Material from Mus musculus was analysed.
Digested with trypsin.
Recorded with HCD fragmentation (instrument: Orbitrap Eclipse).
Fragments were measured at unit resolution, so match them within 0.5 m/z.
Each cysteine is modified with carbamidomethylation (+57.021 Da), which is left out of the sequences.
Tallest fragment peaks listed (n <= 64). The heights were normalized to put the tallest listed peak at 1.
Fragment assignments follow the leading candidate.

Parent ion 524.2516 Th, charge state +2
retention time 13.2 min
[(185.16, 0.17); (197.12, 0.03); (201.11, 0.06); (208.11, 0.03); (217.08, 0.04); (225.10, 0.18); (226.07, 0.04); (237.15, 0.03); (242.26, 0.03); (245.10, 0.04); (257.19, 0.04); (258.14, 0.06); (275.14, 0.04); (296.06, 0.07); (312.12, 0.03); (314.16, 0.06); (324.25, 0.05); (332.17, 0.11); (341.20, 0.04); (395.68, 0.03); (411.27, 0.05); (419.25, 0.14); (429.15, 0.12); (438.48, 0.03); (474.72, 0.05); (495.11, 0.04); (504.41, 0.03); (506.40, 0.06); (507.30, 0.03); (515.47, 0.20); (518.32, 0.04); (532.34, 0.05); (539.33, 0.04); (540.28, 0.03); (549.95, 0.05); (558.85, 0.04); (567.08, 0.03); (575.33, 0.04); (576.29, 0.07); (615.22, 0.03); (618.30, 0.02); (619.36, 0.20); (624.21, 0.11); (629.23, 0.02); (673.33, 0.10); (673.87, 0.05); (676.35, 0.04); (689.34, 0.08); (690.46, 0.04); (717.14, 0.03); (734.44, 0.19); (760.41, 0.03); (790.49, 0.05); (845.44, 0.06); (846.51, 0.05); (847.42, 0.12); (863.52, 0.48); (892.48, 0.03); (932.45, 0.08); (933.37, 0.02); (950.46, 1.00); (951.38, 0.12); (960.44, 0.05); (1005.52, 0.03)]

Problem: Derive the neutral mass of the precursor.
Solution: Neutral mass = 2 × (m/z − 1.00728) = 1046.489 Da.

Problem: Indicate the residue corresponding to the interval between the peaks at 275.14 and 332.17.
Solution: The gap amounts to 57.03; the matching residue is glycine (G) at residue mass 57.02.

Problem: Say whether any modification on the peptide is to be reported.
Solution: No, none to report.

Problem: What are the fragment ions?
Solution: y_9 at 950.46 | y_8 at 863.52 | parent-H2O²⁺ at 515.47 | y_6 at 619.36 | y_7 at 734.44 | b_2 at 185.16 | y_4 at 419.25 | y_9 M+1 at 951.38 | b_4 at 429.15 | y_3 at 332.17 | y_9-H2O at 932.45 | b_3-H2O at 296.06 | y_8-H2O at 845.44 | y_5 at 532.34 | b_4-H2O at 411.27 | y_2 at 275.14 | y_2-H2O at 257.19 | b_6 at 629.23

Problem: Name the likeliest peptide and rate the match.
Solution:
1. PSEDSLSGQK | 99%

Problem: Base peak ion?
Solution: The ion at m/z 950.46 is y_9, corresponding to the last 9 residues (SEDSLSGQK), charge 1+.

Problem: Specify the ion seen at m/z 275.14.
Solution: Ion y_2 is the peak at m/z 275.14: the last 2 residues (QK), charge 1+.

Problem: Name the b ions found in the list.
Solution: b2, b4 and b6.

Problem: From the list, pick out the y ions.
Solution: y2, y3, y4, y5, y6, y7, y8 and y9.